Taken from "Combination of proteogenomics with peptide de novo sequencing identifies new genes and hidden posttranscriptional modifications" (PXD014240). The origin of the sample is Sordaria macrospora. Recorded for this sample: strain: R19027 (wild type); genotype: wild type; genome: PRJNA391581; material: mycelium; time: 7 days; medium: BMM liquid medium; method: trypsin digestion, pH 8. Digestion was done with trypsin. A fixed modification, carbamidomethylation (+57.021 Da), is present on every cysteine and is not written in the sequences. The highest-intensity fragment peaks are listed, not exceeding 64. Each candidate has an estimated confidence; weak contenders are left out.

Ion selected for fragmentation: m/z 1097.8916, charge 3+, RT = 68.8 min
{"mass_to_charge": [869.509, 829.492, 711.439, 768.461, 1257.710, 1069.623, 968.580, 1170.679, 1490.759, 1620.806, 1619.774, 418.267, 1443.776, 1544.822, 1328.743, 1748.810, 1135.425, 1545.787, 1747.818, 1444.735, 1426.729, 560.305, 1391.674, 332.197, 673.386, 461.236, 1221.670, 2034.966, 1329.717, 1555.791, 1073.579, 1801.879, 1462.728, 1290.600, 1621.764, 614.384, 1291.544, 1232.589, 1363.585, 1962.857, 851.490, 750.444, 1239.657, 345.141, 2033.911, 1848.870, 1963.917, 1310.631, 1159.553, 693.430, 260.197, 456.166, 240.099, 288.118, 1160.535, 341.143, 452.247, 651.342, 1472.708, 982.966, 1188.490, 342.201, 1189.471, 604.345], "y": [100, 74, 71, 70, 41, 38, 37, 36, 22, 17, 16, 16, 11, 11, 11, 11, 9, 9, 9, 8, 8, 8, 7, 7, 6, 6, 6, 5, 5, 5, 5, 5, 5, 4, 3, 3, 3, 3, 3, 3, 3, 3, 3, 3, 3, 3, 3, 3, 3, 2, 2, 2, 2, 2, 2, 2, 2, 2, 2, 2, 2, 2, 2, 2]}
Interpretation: FAIEVLRPM[Oxidation]GCTVEQTDASTTVTGPPVGTLK
How sure: confident
Other contenders: none found
Error: +0.1 ppm; Bond coverage: 22 of 30; Protein: Pentafunctional AROM polypeptide (SMACR_02366, A0A8S8ZL03); Position in protein: 674-704; Species: Sordaria macrospora; Precursor neutral mass: 3290.653 Da; Stretches of unproven order: F1-I3, P8-M9, G10-T12, P26-V27, G28-T29, L30-K31
Marked peaks: 260.197 is y2 | 288.118 is internal-TDA | 332.197 is b3 | 342.201 is internal-IEV | 345.141 is internal-QTD | 418.267 is y4 | 452.247 is internal-PPVGT | 461.236 is b4 | 560.305 is b5 | 614.384 is y6 | 673.386 is b6 | 693.430 is y7-H2O | 711.439 is y7 | 750.444 is y8-H2O | 768.461 is y8 | 829.492 is b7 | 851.490 is y9-H2O | 869.509 is y9 | 968.580 is y10 | 1069.623 is y11 | 1073.579 is b9 | 1170.679 is y12 | 1257.710 is y13 | 1328.743 is y14 | 1391.674 is b12 | 1426.729 is y15-NH3 | 1443.776 is y15 | 1490.759 is b13 | 1544.822 is y16 | 1555.791 is b14-CH4SO | 1619.774 is b14 | 1747.818 is b15 | 1748.810 is b15+i | 1848.870 is b16 | 1963.917 is b17 | 2034.966 is b18